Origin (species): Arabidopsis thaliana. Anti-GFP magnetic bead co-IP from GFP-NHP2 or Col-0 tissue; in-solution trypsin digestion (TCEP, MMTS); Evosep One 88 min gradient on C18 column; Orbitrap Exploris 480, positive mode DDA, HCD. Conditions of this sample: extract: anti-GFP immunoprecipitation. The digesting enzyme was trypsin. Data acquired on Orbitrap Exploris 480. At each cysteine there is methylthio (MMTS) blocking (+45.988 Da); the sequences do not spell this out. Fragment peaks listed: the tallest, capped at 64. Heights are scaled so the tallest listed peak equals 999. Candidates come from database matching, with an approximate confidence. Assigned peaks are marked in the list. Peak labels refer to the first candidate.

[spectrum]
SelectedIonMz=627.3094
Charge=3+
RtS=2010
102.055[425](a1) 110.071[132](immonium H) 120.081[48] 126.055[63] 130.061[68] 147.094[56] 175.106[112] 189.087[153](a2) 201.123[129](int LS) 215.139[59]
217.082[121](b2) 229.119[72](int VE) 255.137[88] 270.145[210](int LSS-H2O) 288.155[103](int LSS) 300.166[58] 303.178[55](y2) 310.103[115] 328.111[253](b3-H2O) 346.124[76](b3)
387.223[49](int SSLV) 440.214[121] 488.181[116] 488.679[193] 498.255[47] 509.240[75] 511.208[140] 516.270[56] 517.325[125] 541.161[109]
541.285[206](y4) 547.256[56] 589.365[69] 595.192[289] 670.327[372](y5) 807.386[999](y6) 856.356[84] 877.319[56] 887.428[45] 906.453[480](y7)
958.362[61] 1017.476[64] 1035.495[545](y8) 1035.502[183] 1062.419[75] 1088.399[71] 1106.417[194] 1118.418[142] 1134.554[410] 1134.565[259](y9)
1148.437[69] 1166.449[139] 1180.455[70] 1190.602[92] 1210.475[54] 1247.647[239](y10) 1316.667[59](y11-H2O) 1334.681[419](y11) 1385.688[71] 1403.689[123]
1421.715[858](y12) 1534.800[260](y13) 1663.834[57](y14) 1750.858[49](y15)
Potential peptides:
1. ESELSSLVEVHETHQR	high, 99%
PTMs: none; Monoisotopic mass: 1878.9072 Da; Cleavages seen: 13 of 15; Precursor neutral mass: 1878.906 Da; Stretches of unproven order: T13-H14, Q15-R16